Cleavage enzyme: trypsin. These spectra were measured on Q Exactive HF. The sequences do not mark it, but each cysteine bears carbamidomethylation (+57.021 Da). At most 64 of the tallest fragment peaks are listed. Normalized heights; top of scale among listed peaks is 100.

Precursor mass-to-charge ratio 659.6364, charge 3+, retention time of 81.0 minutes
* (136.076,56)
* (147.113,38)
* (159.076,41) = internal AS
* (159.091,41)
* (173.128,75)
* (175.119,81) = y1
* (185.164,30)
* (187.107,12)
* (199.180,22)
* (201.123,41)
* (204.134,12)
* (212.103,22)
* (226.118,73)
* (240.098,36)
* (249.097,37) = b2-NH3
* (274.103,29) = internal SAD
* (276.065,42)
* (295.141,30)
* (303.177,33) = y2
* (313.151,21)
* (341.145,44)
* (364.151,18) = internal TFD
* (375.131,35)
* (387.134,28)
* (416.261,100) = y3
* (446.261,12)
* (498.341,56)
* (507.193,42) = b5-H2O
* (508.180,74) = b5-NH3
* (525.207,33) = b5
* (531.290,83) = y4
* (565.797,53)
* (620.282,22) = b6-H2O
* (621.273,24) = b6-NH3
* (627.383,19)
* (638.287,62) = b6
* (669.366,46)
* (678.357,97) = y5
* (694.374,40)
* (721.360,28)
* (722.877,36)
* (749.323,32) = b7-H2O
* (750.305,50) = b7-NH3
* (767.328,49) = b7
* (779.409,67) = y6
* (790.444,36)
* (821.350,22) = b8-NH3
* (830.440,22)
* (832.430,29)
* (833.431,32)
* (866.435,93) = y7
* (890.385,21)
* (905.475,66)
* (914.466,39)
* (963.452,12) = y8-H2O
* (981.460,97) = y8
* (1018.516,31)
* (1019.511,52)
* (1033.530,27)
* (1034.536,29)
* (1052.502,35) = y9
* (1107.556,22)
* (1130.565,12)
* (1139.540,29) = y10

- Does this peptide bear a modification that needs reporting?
  No modifications to list.

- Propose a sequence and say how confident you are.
  QHSGDIEASADSTFDLQR
Conf.: 99%
Alternative assignments: -